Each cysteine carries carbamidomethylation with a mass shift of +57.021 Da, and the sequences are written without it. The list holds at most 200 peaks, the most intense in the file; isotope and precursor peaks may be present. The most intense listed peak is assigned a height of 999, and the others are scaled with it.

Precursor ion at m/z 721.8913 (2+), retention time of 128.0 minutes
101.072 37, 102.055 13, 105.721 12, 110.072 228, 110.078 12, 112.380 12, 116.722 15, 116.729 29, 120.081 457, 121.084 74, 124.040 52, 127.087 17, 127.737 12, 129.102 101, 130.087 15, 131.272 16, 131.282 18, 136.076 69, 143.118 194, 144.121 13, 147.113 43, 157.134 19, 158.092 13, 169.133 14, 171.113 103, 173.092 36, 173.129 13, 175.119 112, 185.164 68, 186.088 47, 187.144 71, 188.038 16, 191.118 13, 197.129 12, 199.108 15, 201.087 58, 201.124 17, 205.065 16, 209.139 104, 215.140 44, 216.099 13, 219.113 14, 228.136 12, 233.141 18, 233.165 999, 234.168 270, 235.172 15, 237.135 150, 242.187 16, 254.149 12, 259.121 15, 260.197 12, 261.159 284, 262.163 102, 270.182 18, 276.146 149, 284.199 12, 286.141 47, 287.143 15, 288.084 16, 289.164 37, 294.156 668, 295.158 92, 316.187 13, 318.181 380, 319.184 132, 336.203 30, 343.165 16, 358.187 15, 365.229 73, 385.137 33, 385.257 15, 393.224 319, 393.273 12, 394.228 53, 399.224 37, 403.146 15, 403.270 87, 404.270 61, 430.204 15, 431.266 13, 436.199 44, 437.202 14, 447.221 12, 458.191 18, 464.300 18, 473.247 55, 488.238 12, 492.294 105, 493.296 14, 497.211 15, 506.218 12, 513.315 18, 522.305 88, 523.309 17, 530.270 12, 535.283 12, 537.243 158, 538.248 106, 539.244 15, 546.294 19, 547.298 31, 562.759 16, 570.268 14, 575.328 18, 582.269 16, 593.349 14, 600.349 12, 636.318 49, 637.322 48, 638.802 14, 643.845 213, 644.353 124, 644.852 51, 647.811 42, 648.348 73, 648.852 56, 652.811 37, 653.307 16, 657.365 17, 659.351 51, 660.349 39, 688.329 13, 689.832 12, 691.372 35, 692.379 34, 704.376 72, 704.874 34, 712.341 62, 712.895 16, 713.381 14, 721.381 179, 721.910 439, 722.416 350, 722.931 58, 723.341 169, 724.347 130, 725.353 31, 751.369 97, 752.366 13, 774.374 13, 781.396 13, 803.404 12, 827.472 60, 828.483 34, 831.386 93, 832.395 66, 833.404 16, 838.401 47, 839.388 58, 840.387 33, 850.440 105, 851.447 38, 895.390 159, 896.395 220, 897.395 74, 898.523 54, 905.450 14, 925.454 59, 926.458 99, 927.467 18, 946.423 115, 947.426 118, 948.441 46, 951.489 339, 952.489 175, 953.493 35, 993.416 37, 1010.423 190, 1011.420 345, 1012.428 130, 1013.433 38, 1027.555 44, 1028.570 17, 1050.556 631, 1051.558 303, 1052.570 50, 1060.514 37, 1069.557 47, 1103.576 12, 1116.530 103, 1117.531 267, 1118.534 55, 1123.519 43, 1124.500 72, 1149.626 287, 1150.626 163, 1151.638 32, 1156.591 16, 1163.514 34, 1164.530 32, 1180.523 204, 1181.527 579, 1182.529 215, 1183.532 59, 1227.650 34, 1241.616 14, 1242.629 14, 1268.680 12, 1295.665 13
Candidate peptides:
1. GVHVVTVNDYLAR (very strong, 99%)
Elemental formula: C64H103N19O19
Theoretical neutral mass: 1441.7678 Da
Share of listed intensity explained: 30%
Backbone bonds with an ion: 8 of 12
Precursor neutral mass: 1441.768 Da
Residues whose order the peaks leave open: G1-V2, N8-D9, Y10-A12
Peak labels: 175.119 = y1 +R, 522.305 = y4 +YLA, 751.369 = y6 +ND, 850.440 = y7 +V, 951.489 = y8 +T, 1050.556 = y9 +V, 1149.626 = y10 +V, 643.845 = y11(2+) +H, 294.156 = b3 +GVH, 393.224 = b4 +V, 492.294 = b5 +V, 158.092 = y1-17, 276.146 = b3-18, 129.102 = a2, 365.229 = a4, 464.300 = a5, 713.381 = p-17(2+), 336.203 = internal VHV, 110.072 = H immonium, 136.076 = Y immonium, 295.158 = b3 iso1, 394.228 = b4 iso1, 493.296 = b5 iso1, 523.309 = y4 iso1, 644.353 = y11(2+) iso1, 644.852 = y11(2+) iso2, 752.366 = y6 iso1, 851.447 = y7 iso1, 952.489 = y8 iso1, 953.493 = y8 iso2, 1051.558 = y9 iso1, 1052.570 = y9 iso2, 1150.626 = y10 iso1, 1151.638 = y10 iso2
Looks chimeric with: FIGLDGDSVTM[+15.9949]NR/2 at m/z 720.84, with 261.159 = b2, 289.164 = y2, 318.181 = b3, 431.266 = b4, 436.199 = y3, 537.243 = y4, 546.294 = b5, 723.341 = y6, 895.390 = y8, 1010.423 = y9, 1180.523 = y11

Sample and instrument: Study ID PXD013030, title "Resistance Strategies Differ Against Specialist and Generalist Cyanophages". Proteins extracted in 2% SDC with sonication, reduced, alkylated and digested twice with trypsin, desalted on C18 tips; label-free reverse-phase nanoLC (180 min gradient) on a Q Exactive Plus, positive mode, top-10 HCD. The sample: organism: Synechococcus; treatment: uninfected. Protein cleavage by trypsin. Fragmentation technique: HCD.